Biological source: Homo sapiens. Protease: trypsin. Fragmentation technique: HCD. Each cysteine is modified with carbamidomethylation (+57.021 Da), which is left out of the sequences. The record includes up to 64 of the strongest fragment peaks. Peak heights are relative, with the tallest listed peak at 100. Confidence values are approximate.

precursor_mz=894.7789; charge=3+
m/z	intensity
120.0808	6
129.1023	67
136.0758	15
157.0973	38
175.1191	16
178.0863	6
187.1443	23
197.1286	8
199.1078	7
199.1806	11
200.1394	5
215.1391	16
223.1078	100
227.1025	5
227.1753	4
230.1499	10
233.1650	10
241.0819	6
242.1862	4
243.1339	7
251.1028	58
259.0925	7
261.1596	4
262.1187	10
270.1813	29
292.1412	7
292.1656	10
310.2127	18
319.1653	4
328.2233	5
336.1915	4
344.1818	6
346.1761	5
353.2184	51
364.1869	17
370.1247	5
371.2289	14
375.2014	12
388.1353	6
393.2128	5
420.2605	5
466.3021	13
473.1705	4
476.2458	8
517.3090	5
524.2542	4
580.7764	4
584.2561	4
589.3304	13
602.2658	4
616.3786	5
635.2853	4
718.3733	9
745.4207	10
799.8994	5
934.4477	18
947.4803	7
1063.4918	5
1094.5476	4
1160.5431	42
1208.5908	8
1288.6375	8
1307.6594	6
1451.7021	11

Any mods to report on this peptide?
Yes, record carbamylation on the N-terminus.

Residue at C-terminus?
Arginine, R.

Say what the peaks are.
mz,ion
129.1023,a1+
136.0758,Imm-Y
157.0973,b1+
175.1191,y1+
187.1443,int. IT-CO
197.1286,int. IT-H2O
199.1078,int. PE-CO
215.1391,int. IT
227.1025,int. PE
230.1499,int. TK
241.0819,int. EE-H2O
242.1862,a2+
243.1339,int. LE
259.0925,int. EE
270.1813,b2+
292.1656,int. KY
310.2127,int. ITL-H2O
328.2233,int. ITL
344.1818,int. TLE
353.2184,b3-H2O+
370.1247,int. EEE-H2O
371.2289,b3+
375.2014,y3+
388.1353,int. EEE
393.2128,int. TKY
420.2605,int. KYK
466.3021,b4-H2O+
476.2458,y4+
524.2542,int. MTKY
580.7764,y10++
589.3304,y5+
718.3733,y6+
934.4477,y8+
1063.4918,y9+
1160.5431,y10+
1288.6375,y11+
1451.7021,y12+

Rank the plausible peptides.
1. [Carbamyl]-LITLEEEMTKYKPESEELTAER, near certain